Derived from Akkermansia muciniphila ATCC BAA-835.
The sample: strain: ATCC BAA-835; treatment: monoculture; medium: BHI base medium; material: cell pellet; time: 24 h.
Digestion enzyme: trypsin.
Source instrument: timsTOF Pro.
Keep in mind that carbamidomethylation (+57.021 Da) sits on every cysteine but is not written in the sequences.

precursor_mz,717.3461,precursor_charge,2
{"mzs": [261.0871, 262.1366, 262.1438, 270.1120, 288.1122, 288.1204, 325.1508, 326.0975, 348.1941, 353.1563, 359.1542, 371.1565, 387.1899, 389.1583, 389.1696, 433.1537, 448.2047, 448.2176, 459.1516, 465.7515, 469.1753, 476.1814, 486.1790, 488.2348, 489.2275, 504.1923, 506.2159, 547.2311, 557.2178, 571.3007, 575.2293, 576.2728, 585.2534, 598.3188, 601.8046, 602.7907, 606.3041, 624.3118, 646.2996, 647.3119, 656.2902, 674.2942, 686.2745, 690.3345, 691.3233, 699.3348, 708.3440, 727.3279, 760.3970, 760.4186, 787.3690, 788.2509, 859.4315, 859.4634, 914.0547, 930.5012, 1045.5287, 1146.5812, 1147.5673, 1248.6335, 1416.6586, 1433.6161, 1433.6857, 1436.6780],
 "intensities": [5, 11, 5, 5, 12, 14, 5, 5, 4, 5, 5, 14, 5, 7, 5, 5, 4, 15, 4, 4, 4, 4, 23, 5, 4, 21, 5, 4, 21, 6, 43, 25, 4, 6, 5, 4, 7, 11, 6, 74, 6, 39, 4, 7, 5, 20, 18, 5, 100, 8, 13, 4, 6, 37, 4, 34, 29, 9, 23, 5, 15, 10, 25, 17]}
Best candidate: ADTTDAVLAQWDK [99%]
Matched intensity: 71%
Protein's organism: Akkermansia muciniphila
Observed mass: 1432.678 Da
Interpreted peaks:
- 262.1366: y2
- 448.2176: y3
- 576.2728: y4
- 647.3119: y5
- 760.3970: y6
- 859.4634: y7
- 930.5012: y8
- 465.7515: y8 2+
- 1045.5287: y9
- 1146.5812: y10
- 624.3118: y11 2+
- 288.1204: b3
- 389.1696: b4
- 504.1923: b5
- 575.2293: b6
- 674.2942: b7
- 787.3690: b8
- 270.1120: b3-H2O
- 371.1565: b4-H2O
- 486.1790: b5-H2O
- 557.2178: b6-H2O
- 656.2902: b7-H2O
- 547.2311: a6
- 646.2996: a7
- 708.3440: prec-H2O 2+
- 1433.6857: prec
- 433.1537: internal DTTD